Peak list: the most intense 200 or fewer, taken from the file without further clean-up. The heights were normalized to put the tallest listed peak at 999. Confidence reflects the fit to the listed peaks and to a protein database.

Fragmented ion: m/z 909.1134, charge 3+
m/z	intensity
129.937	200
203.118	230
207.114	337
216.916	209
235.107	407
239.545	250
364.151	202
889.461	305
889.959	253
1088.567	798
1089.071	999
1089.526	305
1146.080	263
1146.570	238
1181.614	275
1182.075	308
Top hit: AYEADPTSIFGGIIASNREIDADTAK (tentative, 60%)
Assignments:
| m/z | ion |
|---|---|
| 207.114 | a2+ |
| 235.107 | b2+ |
| 364.151 | b3+ |
| 889.461 | y17++ |
| 889.959 | y17++ isotope |
| 1088.567 | y21++ |
| 1089.071 | y21++ isotope |
| 1146.080 | y22++ |
| 1181.614 | y23++ |

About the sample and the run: Species sampled: Eubacterium maltosivorans. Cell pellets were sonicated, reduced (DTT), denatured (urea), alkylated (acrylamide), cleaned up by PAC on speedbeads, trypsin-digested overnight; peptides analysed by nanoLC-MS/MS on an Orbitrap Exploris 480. enzyme=trypsin. Data were collected with HCD fragmentation on Orbitrap Exploris 480.